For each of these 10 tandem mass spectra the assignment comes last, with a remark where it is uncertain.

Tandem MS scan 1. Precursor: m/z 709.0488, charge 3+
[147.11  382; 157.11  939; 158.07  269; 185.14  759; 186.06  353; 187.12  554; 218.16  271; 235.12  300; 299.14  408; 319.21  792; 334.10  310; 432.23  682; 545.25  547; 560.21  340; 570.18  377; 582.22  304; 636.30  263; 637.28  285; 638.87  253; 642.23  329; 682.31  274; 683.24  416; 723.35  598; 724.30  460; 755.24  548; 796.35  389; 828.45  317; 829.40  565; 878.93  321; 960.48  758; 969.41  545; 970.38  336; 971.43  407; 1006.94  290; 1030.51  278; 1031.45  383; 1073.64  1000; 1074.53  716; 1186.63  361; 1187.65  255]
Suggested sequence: LANATSEDHILMGNLLLTAK
Reliability: confident
Cleavages seen: 13 of 19
Taxon: Trichodesmium erythraeum
Annotation: 147.11 y(1); 157.11 a(2); 185.14 b(2); 218.16 y(2); 299.14 b(3); 319.21 y(3); 432.23 y(4); 545.25 y(5); 829.40 y(8); 878.93 y(16)^2; 960.48 y(9); 971.43 y(18)^2; 1006.94 y(19)^2; 1073.64 y(10); 1074.53 y(10)+i; 1186.63 y(11); 1187.65 y(11)+i

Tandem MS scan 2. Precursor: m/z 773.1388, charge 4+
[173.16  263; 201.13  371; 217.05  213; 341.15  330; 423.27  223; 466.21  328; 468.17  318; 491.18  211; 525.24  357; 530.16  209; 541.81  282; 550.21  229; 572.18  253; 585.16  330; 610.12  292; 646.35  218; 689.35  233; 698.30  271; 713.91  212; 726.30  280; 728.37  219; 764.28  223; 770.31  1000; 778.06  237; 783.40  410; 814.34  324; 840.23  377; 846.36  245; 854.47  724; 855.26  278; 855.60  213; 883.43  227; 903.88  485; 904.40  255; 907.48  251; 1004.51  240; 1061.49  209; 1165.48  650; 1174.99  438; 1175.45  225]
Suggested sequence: SLALLPFPEASLGDIEDLSEALPLQQER, carrying a calcium ion in place of two protons (+37.947 Da) at an undetermined site
Reliability: tentative
Annotation: 173.16 a(2); 201.13 b(2); 770.31 y(6); 783.40 y(13)^2; 840.23 y(14)^2; 846.36 b(16)^2; 883.43 y(7); 903.88 b(17)^2; 1061.49 y(19)^2; 1174.99 y(21)^2

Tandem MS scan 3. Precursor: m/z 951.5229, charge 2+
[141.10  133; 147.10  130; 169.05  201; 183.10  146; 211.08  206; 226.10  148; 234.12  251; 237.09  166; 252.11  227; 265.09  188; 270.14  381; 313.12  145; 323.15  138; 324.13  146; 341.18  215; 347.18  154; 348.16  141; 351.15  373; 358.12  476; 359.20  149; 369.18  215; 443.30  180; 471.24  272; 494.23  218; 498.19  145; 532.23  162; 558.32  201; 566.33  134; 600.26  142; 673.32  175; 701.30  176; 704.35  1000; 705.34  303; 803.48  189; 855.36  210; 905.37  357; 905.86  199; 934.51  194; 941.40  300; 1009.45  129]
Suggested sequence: PATVETGAQIMVPLFISK
Reliability: confident
Cleavages seen: 12 of 17
Taxon: Trichodesmium erythraeum
Annotation: 141.10 a(2); 147.10 y(1); 169.05 b(2); 234.12 y(2); 252.11 b(3)-H2O; 270.14 b(3); 341.18 a(4); 347.18 y(3); 351.15 b(4)-H2O; 369.18 b(4); 494.23 y(4); 498.19 b(5); 704.35 y(6); 705.34 y(6)+i; 803.48 y(7); 855.36 b(9); 934.51 y(8)

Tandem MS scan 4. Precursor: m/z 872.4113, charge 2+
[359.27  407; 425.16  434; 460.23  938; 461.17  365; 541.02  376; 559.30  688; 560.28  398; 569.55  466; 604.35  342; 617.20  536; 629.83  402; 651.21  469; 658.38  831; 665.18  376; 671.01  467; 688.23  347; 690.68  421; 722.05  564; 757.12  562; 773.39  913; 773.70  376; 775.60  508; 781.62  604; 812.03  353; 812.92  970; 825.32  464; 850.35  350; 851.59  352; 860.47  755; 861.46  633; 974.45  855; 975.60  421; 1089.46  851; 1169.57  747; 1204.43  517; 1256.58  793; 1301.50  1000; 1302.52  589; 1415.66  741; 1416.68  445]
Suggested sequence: PSGSGGPDDNSDVVTIAR
Reliability: confident
Cleavages seen: 11 of 17
Taxon: Trichodesmium erythraeum
Annotation: 359.27 y(3); 425.16 b(6)-H2O; 460.23 y(4); 461.17 y(4)+i; 559.30 y(5); 651.21 y(12)^2; 658.38 y(6); 773.39 y(7); 860.47 y(8); 974.45 y(9); 975.60 y(9)+i; 1089.46 y(10); 1204.43 y(11); 1301.50 y(12); 1302.52 y(12)+i; 1415.66 y(14); 1416.68 y(14)+i

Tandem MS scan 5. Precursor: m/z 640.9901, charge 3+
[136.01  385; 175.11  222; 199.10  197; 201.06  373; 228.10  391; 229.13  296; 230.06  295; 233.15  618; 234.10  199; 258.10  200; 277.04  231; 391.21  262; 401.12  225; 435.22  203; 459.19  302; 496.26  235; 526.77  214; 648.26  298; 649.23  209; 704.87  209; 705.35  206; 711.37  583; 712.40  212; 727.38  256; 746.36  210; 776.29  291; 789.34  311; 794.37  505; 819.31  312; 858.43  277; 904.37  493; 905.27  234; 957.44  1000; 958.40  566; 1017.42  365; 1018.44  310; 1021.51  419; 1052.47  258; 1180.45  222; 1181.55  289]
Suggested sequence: NGIDILN[Deamidated]YIDLDREEK
Reliability: tentative
Lower-ranked matches: N[Deamidated]GIDILNYIDLDREEK (doubtful)
Too few site-determining ions to place the modification firmly.
Taxon: Trichodesmium erythraeum
Annotation (best match): 136.01 Imm-Y; 258.10 y(2)-H2O; 496.26 b(5)-NH3; 648.26 y(10)^2; 704.87 y(11)^2; 789.34 y(6); 819.31 y(13)^2; 904.37 y(7) or b(8); 1017.42 y(8) or b(9); 1180.45 y(9)

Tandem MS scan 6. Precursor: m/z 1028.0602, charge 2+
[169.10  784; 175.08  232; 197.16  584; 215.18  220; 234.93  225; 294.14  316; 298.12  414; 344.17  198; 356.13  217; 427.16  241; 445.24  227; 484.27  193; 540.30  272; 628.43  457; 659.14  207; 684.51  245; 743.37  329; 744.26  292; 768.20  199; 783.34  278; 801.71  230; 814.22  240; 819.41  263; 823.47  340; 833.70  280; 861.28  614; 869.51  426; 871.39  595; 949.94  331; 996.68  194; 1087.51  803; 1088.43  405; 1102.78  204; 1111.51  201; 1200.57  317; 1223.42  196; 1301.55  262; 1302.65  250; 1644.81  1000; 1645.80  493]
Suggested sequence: LTPVPVFTITDQN[Deamidated]GSPLVR
Reliability: confident
Cleavages seen: 10 of 18
Taxon: Trichodesmium erythraeum
Annotation: 175.08 y(1); 197.16 b(2)-H2O; 215.18 b(2); 294.14 b(3)-H2O; 484.27 y(4); 628.43 y(6); 743.37 y(7); 871.39 y(8); 1087.51 y(10); 1088.43 y(10)+i; 1200.57 y(11); 1301.55 y(12); 1302.65 y(12)+i; 1644.81 y(15); 1645.80 y(15)+i

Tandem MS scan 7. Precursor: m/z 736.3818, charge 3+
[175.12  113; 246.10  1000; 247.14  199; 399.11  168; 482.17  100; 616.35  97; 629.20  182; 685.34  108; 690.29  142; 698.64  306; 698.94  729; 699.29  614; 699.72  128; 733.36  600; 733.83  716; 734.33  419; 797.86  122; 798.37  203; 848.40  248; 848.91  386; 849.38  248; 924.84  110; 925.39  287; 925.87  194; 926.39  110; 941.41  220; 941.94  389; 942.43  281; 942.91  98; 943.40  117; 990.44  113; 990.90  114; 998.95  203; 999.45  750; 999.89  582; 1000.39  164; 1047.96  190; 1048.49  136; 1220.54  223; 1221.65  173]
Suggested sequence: LPN[Deamidated]GETEPVVQVSELRPDAR
Reliability: leaning
Lower-ranked matches: LPNGETEPVVQ[Deamidated]VSELRPDAR (doubtful)
Too few site-determining ions to place the modification firmly.
Taxon: Trichodesmium erythraeum
Annotation (best match): 175.12 y(1); 246.10 y(2); 685.34 y(12)^2; 698.94 y(19)^3; 733.83 y(13)^2; 798.37 y(14)^2; 848.91 y(15)^2; 925.39 y(8)-H2O; 941.94 y(17)^2; 999.45 y(18)^2; 1047.96 y(19)^2

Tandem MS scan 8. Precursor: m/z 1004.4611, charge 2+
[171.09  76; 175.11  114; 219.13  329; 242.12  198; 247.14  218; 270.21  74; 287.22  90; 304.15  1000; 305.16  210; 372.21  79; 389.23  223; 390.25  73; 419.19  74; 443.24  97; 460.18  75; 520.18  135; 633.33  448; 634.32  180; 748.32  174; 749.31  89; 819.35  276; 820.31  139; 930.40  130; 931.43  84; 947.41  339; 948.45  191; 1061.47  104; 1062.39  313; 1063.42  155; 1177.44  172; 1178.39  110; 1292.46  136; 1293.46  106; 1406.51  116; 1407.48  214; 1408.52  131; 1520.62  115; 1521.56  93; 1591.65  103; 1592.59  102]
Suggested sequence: FVGLALDDDN[Deamidated]QADLTDER
Reliability: fairly confident
Cleavages seen: 14 of 17
Taxon: Trichodesmium erythraeum
Annotation: 175.11 y(1); 219.13 a(2); 247.14 b(2); 304.15 y(2) or b(3); 389.23 a(4); 419.19 y(3); 460.18 a(5); 520.18 y(4); 633.33 y(5); 634.32 y(5)+i; 748.32 y(6); 749.31 y(6)+i; 819.35 y(7); 820.31 y(7)+i; 930.40 y(8)-NH3; 931.43 y(8)-NH3+i; 947.41 y(8); 948.45 y(8)+i; 1061.47 b(10); 1062.39 y(9); 1063.42 y(9)+i; 1177.44 y(10); 1178.39 y(10)+i; 1292.46 y(11); 1293.46 y(11)+i; 1407.48 y(12); 1408.52 y(12)+i; 1520.62 y(13); 1521.56 y(13)+i; 1591.65 y(14); 1592.59 y(14)+i

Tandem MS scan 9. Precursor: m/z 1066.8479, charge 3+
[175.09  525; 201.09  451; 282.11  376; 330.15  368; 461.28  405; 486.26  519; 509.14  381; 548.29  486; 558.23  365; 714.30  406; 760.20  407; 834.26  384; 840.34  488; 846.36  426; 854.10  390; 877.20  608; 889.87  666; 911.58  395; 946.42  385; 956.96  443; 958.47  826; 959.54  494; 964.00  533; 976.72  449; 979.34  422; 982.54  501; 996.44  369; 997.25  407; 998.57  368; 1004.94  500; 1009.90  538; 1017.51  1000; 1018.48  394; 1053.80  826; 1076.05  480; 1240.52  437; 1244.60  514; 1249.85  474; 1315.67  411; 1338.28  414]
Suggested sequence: AVSIDPAHSLGDAFGM[Oxidation]DLC[Carbamidomethyl]HEPSIISSNLK via the M+1 peak
Reliability: tentative
Annotation: 461.28 y(4); 486.26 b(5); 548.29 y(5); 958.47 y(9); 959.54 y(9)+i; 982.54 y(17)^2

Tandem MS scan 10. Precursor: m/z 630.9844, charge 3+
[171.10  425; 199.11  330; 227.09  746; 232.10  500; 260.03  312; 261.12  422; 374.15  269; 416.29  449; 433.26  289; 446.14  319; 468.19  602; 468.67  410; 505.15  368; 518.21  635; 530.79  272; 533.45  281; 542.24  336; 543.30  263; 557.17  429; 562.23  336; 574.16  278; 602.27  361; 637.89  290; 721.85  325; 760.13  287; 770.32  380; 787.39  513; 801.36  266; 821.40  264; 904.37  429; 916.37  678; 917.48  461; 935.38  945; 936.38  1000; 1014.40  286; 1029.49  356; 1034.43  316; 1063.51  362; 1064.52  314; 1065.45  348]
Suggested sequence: GASSSDLKGSLSGN[Deamidated]SPALNK
Reliability: tentative
Annotation: 261.12 y(2); 374.15 y(3); 446.14 b(10)^2; 505.15 b(6); 542.24 y(5); 574.16 b(13)^2; 801.36 y(8)

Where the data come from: The material is from Trichodesmium erythraeum IMS101. Sample details: strain: IMS101. The proteins were cleaved with trypsin. Analysis was carried out on Orbitrap Fusion. Fragments were measured at unit resolution, so match them within 0.5 m/z.